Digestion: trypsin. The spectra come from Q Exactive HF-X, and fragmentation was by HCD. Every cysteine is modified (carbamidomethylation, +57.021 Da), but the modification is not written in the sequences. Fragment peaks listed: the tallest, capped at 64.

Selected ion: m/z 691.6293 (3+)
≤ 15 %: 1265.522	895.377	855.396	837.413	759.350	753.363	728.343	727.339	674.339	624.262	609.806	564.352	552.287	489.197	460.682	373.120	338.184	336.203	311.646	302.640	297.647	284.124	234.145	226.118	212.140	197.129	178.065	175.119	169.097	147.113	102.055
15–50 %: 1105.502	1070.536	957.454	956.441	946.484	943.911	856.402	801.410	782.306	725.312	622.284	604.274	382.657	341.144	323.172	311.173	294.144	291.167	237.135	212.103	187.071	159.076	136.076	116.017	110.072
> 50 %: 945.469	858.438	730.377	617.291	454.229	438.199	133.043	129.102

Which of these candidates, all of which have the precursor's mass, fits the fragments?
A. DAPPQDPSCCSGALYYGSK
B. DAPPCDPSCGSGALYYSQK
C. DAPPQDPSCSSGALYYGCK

Pick A, DAPPQDPSCCSGALYYGSK. Matches among the b and y ions: 17 for A, 7 for B and 9 for C.

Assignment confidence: almost certain, 99%
Fragment assignments: 147.113 = y1 +K, 234.145 = y2 +S, 291.167 = y3 +G, 454.229 = y4 +Y, 617.291 = y5 +Y, 730.377 = y6 +L, 801.410 = y7 +A, 858.438 = y8 +G, 945.469 = y9 +S, 1105.502 = y10 +C, 1265.522 = y11 +C, 725.312 = y13++ +PS, 895.377 = y16++ +PQD, 943.911 = y17++ +P, 187.071 = b2 +DA, 284.124 = b3 +P, 624.262 = b6 +PQD, 129.102 = y1-H2O, 159.076 = a2, 169.097 = AP internal, 226.118 = PQ internal, 323.172 = PPQ internal, 341.144 = PQD internal, 438.199 = PPQD internal, 622.284 = PPQDPS internal, 133.043 = C(cam) immonium, 136.076 = Y immonium